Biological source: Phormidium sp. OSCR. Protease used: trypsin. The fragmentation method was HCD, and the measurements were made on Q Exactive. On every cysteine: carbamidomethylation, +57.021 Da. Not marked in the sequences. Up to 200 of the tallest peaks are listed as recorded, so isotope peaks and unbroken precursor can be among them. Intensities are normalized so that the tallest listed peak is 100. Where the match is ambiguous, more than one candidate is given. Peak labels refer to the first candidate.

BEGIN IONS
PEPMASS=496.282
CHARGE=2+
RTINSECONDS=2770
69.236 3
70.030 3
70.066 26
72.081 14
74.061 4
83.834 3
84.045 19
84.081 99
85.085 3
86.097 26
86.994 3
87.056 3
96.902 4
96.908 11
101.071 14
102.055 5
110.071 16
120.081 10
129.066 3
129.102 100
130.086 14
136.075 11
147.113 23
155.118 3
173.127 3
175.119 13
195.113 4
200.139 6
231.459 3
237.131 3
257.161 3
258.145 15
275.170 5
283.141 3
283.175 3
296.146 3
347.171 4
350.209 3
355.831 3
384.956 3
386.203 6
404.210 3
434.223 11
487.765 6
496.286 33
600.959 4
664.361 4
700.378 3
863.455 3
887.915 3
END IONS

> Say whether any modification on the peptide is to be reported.
None.

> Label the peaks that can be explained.
- 84.05: imm E-H2O
- 84.08: imm K-NH3
- 85.09: imm K-NH3 iso1
- 86.10: imm L/I
- 101.07: imm Q
- 102.06: imm E
- 120.08: imm F
- 129.10: y(1)-H2O
- 130.09: y(1)-NH3
- 147.11: y(1)
- 200.14: b(2)
- 257.16: y(2)-H2O
- 258.15: y(2)-NH3
- 275.17: y(2)
- 347.17: int(AQF)
- 386.20: y(3)-H2O
- 404.21: y(3)
- 487.77: precursor-NH3++
- 664.36: y(5)
- 863.46: y(7)

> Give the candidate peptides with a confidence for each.
KAQFLEQK
Posterior probability: 0.99
Lower-ranked matches: n/a

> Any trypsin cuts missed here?
1 left uncut: after K1.

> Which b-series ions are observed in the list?
b2.

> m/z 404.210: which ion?
At m/z 404.210 the ion is y(3), which denotes the last 3 residues (EQK), charge 1+.